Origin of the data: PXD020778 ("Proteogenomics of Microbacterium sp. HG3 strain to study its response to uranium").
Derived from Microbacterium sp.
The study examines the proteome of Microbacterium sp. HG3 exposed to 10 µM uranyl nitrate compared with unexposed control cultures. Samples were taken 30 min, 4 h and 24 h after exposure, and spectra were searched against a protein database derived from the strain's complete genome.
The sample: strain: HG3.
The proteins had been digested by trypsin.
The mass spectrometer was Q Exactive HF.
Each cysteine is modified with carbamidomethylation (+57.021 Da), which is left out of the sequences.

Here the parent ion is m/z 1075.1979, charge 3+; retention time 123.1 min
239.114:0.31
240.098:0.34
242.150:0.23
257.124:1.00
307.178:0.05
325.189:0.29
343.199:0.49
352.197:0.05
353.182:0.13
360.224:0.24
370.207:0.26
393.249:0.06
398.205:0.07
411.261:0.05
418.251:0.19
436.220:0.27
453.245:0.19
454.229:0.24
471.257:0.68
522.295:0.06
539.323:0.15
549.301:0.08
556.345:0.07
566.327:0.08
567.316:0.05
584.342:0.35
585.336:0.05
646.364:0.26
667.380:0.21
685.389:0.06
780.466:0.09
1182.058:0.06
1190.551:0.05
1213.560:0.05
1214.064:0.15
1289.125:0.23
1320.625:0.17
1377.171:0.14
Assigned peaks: 242.150: internal LQ, 257.124: internal QQ, 325.189: b3-H2O, 343.199: b3, 370.207: internal LQQ, 418.251: y3, 453.245: b4-H2O, 454.229: b4-NH3, 471.257: b4, 556.345: a5, 566.327: b5-H2O, 567.316: b5-NH3, 584.342: b5, 646.364: y5, 667.380: b6-H2O, 685.389: b6, 780.466: b7-H2O, 1190.551: y10-NH3, 1213.560: y22^2, 1320.625: y24^2, 1377.171: y25^2
ID: TLQQITIEDAAAADEIFSVLM(+15.99)GEDVESRR, probability 0.90
Theoretical neutral mass: 3222.5714 Da | Precursor mass error: +0.1 ppm | Bond coverage: 7 of 28 | Observed mass: 3222.572 Da | Residues whose order the peaks leave open: T1-Q3, E8-D24, V25-E26, S27-R29